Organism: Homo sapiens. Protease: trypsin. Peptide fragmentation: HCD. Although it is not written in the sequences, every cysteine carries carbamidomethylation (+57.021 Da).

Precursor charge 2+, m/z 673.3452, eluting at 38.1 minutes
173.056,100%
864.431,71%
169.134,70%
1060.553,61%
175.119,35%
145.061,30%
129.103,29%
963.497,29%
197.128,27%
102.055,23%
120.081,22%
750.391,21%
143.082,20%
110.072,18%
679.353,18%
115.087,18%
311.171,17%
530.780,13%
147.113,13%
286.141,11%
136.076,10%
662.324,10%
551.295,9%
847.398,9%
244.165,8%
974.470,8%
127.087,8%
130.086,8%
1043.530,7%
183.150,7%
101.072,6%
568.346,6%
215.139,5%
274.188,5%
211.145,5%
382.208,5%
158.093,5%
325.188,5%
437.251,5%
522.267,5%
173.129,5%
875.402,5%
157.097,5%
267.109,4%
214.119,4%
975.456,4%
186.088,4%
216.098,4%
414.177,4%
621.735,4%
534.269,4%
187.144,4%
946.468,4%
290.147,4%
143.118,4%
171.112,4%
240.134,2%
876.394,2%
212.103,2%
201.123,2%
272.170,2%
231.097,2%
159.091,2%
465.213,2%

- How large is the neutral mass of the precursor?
  1344.676 Da [(m/z − 1.00728) × 2].

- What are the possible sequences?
  1. [+43.0058]-ELPVNAQNYVR: firm, 99%

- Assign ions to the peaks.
  101.072 (immonium Q) | 102.055 (immonium E) | 136.076 (immonium Y) | 145.061 (a1) | 158.093 (y1-NH3) | 169.134 (PV-CO internal) | 173.056 (b1) | 175.119 (y1) | 183.150 (LP-CO internal) | 186.088 (NA internal) | 197.128 (PV internal) | 211.145 (LP internal) | 214.119 (VN internal) | 274.188 (y2) | 286.141 (b2) | 311.171 (PVN internal) | 382.208 (PVNA internal) | 437.251 (y3) | 522.267 (y9-NH3^2+) | 530.780 (y9^2+) | 534.269 (y4-NH3) | 551.295 (y4) | 662.324 (y5-NH3) | 679.353 (y5) | 750.391 (y6) | 847.398 (y7-NH3) | 864.431 (y7) | 946.468 (y8-NH3) | 963.497 (y8) | 1043.530 (y9-NH3) | 1060.553 (y9)

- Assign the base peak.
  m/z: 173.056 | Ion: b1 | Description: the first residue (E), charge 1+

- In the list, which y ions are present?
  y1, y2, y3, y4, y5, y6, y7, y8 and y9.

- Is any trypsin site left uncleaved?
  None.